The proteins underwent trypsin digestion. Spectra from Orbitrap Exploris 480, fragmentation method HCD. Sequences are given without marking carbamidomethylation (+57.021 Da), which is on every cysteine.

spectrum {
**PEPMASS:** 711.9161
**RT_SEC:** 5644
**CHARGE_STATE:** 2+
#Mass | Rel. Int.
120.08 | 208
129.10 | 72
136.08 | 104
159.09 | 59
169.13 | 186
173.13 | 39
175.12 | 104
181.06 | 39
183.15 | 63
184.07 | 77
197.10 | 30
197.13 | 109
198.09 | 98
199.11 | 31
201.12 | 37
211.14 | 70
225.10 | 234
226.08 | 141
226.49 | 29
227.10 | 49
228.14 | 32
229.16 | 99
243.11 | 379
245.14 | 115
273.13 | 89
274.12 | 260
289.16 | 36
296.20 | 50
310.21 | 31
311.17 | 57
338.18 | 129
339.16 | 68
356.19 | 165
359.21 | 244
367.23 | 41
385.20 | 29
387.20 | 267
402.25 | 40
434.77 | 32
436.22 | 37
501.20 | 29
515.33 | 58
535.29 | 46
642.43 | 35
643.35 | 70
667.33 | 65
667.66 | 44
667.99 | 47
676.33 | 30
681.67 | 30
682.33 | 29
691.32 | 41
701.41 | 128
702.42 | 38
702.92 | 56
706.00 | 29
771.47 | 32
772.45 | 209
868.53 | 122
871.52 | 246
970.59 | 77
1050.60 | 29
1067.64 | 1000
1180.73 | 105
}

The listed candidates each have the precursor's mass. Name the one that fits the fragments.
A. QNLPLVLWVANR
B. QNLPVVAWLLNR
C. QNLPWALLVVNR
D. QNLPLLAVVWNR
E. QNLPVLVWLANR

B, namely QNLPVVAWLLNR.

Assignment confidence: firm, 99%
Annotation: 175.12 [y1], 289.16 [y2], 402.25 [y3], 515.33 [y4], 701.41 [y5], 772.45 [y6], 871.52 [y7], 970.59 [y8], 1067.64 [y9], 1180.73 [y10], 243.11 [b2], 356.19 [b3], 1050.60 [y9-NH3], 225.10 [b2-H2O], 226.08 [b2-NH3], 338.18 [b3-H2O], 339.16 [b3-NH3], 436.22 [b4-NH3], 535.29 [b5-NH3], 702.92 [precursor-H2O²⁺], 169.13 [PV-CO internal], 183.15 [LP-CO internal], 197.13 [PV internal], 211.14 [LP internal], 228.14 [NL internal], 296.20 [PVV internal], 310.21 [LPV internal], 367.23 [PVVA internal], 159.09 [imm. W]